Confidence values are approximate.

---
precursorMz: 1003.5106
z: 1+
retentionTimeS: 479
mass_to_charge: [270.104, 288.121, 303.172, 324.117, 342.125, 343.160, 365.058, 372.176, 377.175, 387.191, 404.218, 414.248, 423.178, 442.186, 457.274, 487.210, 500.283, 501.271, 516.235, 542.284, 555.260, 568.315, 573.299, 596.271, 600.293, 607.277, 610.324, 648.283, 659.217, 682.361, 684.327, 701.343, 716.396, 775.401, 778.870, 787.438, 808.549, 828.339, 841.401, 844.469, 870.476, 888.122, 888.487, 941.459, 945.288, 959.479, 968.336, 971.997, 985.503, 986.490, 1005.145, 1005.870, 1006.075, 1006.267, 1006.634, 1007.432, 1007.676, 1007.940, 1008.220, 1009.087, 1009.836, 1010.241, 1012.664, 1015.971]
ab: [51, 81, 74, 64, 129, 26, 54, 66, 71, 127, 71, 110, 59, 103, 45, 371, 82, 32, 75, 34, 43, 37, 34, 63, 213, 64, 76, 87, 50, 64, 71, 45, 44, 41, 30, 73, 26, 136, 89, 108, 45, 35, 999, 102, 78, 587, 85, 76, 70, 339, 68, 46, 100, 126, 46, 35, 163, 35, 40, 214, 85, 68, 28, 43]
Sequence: DTAAQITQR
Reliability: 99%
Modified residues: none | Chemical formula: C40H70N14O16 | Monoisotopic mass: 1002.5094 Da | Mass error: -6.1 ppm | Intensity explained: 39% | Measured neutral mass: 1002.503 Da | Order not fixed by the main ion series: A4-Q5, Q8-R9
Marked peaks:
* 288.121 = b3
* 303.172 = y2
* 404.218 = y3
* 487.210 = b5
* 500.283 = y4-NH3
* 600.293 = b6
* 684.327 = b7-NH3
* 701.343 = b7
* 716.396 = y6
* 787.438 = y7
* 870.476 = y8-H2O
* 888.487 = y8
* 985.503 = prec-H2O
* 986.490 = prec-NH3

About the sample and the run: Biological source: Homo sapiens. Sample conditions: material: pleural effusion cells; clinical group: epithelioid malignant pleural mesothelioma; extract: HLA class I peptides (W6/32 immunoprecipitation). Peptides analyzed as is, no protease digest. Spectrometer: Bruker Daltonics timsTOF series.